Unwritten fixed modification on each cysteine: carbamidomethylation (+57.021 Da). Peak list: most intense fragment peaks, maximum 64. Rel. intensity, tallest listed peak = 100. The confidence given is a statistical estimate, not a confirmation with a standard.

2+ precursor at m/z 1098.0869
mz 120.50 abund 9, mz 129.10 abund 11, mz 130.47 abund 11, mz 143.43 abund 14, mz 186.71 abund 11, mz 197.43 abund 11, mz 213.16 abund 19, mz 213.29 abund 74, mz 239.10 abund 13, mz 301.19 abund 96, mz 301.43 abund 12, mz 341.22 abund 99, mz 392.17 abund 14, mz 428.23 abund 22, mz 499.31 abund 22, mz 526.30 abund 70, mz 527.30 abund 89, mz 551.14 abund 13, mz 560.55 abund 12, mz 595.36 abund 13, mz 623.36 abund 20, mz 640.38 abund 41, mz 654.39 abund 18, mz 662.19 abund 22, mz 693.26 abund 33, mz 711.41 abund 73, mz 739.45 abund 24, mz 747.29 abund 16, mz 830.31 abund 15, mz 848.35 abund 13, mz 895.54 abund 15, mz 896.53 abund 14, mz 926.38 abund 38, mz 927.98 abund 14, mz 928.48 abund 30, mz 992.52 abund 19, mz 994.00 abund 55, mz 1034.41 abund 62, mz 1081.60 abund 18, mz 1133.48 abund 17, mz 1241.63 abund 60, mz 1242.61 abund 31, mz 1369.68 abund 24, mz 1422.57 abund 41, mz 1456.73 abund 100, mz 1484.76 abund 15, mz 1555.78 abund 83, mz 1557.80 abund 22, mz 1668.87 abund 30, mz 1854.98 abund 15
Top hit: LVQWIVSQCGEAIGKPQPGK, probability 99%
Mods: only the fixed ones
Chemical formula: C98H159N27O28S
Monoisotopic mass: 2194.1569 Da
Bonds covered: 13 of 19
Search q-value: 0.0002
Protein: Transgelin (tagln2, Q6TGT5)
Protein's organism: Danio rerio
Measured neutral mass: 2194.159 Da
Order not fixed by the main ion series: L1-V2, G10-E11, A12-I13, P16-Q17, P18-K20
Fragment annotation:
mz 120.50 abund 9 "unassigned", mz 129.10 abund 11 "y1-H2O", mz 130.47 abund 11 "unassigned", mz 143.43 abund 14 "unassigned", mz 186.71 abund 11 "unassigned", mz 197.43 abund 11 "unassigned", mz 213.16 abund 19 "b2", mz 213.29 abund 74 "unassigned", mz 239.10 abund 13 "unassigned", mz 301.19 abund 96 "y3", mz 301.43 abund 12 "unassigned", mz 341.22 abund 99 "b3", mz 392.17 abund 14 "unassigned", mz 428.23 abund 22 "internal-QWI", mz 499.31 abund 22 "unassigned", mz 526.30 abund 70 "y5", mz 527.30 abund 89 "b4", mz 551.14 abund 13 "unassigned", mz 560.55 abund 12 "unassigned", mz 595.36 abund 13 "unassigned", mz 623.36 abund 20 "b5-NH3", mz 640.38 abund 41 "b5", mz 654.39 abund 18 "y6", mz 662.19 abund 22 "unassigned", mz 693.26 abund 33 "unassigned", mz 711.41 abund 73 "y7", mz 739.45 abund 24 "b6", mz 747.29 abund 16 "unassigned", mz 830.31 abund 15 "unassigned", mz 848.35 abund 13 "unassigned", mz 895.54 abund 15 "y9", mz 896.53 abund 14 "unassigned", mz 926.38 abund 38 "unassigned", mz 927.98 abund 14 "y17++", mz 928.48 abund 30 "y17++ M+1", mz 992.52 abund 19 "unassigned", mz 994.00 abund 55 "unassigned", mz 1034.41 abund 62 "unassigned", mz 1081.60 abund 18 "y11", mz 1133.48 abund 17 "unassigned", mz 1241.63 abund 60 "y12", mz 1242.61 abund 31 "unassigned", mz 1369.68 abund 24 "y13", mz 1422.57 abund 41 "unassigned", mz 1456.73 abund 100 "y14", mz 1484.76 abund 15 "b13", mz 1555.78 abund 83 "y15", mz 1557.80 abund 22 "unassigned", mz 1668.87 abund 30 "y16", mz 1854.98 abund 15 "y17"

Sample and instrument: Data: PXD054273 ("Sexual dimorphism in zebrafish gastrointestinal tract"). The material is from Danio rerio. The sample: material: gastrointestinal tract. Digestion was done with trypsin. Instrument = Q Exactive HF; fragmentation = HCD.